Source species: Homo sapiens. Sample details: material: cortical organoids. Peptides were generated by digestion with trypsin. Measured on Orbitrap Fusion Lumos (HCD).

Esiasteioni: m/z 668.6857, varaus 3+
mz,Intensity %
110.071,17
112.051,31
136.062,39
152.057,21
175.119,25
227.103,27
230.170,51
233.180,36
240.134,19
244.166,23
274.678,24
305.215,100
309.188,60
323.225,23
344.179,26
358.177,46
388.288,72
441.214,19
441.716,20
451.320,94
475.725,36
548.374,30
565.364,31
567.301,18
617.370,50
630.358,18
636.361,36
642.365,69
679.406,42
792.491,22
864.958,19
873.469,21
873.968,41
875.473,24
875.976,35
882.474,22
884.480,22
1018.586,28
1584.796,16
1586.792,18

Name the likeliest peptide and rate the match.
[TMTpro]-SRS[Phospho]PSSPELNNK[TMTpro], 98%

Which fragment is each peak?
b2++ = 274.678 | intact tag = 305.215 | b3-H3PO4++ = 309.188 | b3++ = 358.177 | b5-H2O++ = 441.214 | b5-H2O++ M+1 = 441.716 | y1+ = 451.320 | y2+ = 565.364 | b3-H3PO4+ = 617.370 | y3+ = 679.406 | y4+ = 792.491 | y6+ = 1018.586

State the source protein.
Serine/arginine repetitive matrix protein 2 (SRRM2, Q9UQ35), residues 1497 to 1508.

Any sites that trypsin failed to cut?
1 missed: after R2.

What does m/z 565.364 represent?
The ion observed at m/z 565.364 is y2+. It represents the last 2 residues (NK), charge 1+.

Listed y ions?
y1, y2, y3, y4 and y6.